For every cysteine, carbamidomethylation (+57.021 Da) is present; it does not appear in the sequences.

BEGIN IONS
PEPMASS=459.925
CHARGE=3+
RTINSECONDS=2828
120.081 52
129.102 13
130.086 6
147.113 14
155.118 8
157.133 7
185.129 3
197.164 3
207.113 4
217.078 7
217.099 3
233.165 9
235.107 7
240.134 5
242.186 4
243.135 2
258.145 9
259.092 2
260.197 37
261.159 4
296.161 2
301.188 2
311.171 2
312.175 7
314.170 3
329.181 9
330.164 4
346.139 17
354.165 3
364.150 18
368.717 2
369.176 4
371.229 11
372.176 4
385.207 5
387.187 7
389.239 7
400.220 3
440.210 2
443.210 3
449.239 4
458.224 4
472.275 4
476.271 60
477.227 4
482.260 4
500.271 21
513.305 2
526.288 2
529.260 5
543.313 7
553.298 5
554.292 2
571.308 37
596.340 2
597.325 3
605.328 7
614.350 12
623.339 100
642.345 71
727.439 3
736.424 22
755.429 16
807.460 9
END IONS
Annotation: {"y1": 147.113, "y2": 260.197, "y3": 389.239, "y4": 476.271, "y5": 623.339, "y5^2": 312.175, "y6": 736.424, "y6^2": 368.717, "y7": 807.460, "b2": 258.145, "b3": 387.187, "b4": 500.271, "b5": 571.308, "b6": 642.345, "b7": 755.429, "y1-H2O": 129.102, "y1-NH3": 130.086, "y2-H2O": 242.186, "y3-H2O": 371.229, "y5-H2O": 605.328, "b2-H2O": 240.134, "b3-H2O": 369.176, "b4-H2O": 482.260, "b5-H2O": 553.298, "a4": 472.275, "a5": 543.313, "a6": 614.350, "a7": 727.439, "int(LA-CO)": 157.133, "int(LA)": 185.129, "int(FS-CO)": 207.113, "int(FS-H2O)": 217.099, "int(LF-CO)": 233.165, "int(FS)": 235.107, "int(EL)": 243.135, "int(EE)": 259.092, "int(LF)": 261.159, "int(ELA-H2O)": 296.161, "int(ELA)": 314.170, "int(SEL)": 330.164, "int(FSE-H2O)": 346.139, "int(EEL-H2O)": 354.165, "int(FSE)": 364.150, "int(EEL)": 372.176, "int(ELAA)": 385.207, "int(EELA)": 443.210, "F immonium": 120.081}
Likeliest peptide: KEELAALFSELK (0.99)
Molecular formula: C63H104N14O20
Calculated mass: 1376.7551 Da
Matched intensity: 91%
Measured neutral mass: 1376.753 Da
Order taken from the database: K1-E2

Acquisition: Precursors were fragmented using HCD. Sample: chemically synthesised peptides.